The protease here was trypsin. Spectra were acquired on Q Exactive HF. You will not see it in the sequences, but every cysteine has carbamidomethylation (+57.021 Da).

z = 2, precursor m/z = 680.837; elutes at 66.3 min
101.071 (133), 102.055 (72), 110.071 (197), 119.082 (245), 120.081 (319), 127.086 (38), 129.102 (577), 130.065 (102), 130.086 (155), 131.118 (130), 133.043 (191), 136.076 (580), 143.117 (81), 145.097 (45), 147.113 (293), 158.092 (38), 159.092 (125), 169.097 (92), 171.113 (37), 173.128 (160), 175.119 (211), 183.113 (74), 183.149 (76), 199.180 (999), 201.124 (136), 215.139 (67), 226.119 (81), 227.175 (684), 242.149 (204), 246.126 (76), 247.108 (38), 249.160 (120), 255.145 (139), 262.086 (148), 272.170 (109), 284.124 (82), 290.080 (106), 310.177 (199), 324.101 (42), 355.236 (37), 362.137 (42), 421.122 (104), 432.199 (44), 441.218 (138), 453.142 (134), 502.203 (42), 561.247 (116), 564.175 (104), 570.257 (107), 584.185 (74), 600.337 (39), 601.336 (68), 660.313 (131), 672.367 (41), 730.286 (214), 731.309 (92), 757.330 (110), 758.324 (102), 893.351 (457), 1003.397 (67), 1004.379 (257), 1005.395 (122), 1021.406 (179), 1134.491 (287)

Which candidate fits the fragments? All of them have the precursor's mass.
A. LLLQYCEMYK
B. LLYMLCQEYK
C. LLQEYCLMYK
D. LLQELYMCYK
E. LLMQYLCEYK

Answer: A
Matched b and y ions by option: 9 for A, 4 for B, 6 for C, 5 for D and 4 for E.

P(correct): 99%
Ions assigned: 101.071 [immonium Q], 102.055 [immonium E], 129.102 [y1-H2O+], 130.086 [y1-NH3+], 133.043 [immonium C(cam)], 136.076 [immonium Y], 147.113 [y1+], 199.180 [a2+], 227.175 [b2+], 242.149 [int. LQ], 262.086 [int. CE-CO], 290.080 [int. CE], 310.177 [y2+], 324.101 [int. YC], 355.236 [int. LLQ], 421.122 [int. CEM], 441.218 [y3+], 453.142 [int. YCE], 502.203 [y7-H2O++], 570.257 [y4+], 584.185 [int. YCEM], 730.286 [y5+], 893.351 [y6+], 1003.397 [y7-H2O+], 1004.379 [y7-NH3+], 1021.406 [y7+], 1134.491 [y8+]